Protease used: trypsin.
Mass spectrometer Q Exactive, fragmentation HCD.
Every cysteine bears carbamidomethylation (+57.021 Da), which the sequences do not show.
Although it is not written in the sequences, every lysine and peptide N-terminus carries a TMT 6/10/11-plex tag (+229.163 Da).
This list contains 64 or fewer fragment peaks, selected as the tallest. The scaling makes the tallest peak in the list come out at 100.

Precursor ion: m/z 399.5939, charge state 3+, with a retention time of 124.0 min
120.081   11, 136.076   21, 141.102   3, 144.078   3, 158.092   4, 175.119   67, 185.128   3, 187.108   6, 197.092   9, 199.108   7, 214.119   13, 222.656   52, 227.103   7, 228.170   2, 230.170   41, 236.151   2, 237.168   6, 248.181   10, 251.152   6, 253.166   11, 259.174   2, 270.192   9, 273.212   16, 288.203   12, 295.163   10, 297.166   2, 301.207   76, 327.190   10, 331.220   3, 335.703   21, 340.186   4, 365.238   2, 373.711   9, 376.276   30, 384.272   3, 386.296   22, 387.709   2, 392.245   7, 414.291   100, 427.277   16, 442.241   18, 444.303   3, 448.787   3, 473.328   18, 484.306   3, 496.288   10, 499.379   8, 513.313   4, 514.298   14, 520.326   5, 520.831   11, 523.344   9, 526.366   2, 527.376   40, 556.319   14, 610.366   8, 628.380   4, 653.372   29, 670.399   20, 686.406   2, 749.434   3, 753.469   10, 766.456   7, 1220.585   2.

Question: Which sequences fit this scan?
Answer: ALLPELRR
Confidence in the match: confident, 99%

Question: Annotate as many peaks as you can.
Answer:
  158.092 y1-NH3
  175.119 y1
  199.108 int(PE-CO)
  222.656 y3 2+
  227.103 int(PE)
  230.170 whole tag
  270.192 int(LR)
  273.212 a1
  301.207 b1
  327.190 y5-NH3 2+
  331.220 y2
  335.703 y5 2+
  340.186 int(LPE)
  386.296 a2
  392.245 y6 2+
  414.291 b2
  427.277 y3-NH3
  444.303 y3
  448.787 y7 2+
  496.288 int(PELR)
  499.379 a3
  527.376 b3
  556.319 y4-NH3
  653.372 y5-NH3
  670.399 y5
  753.469 b5
  766.456 y6-NH3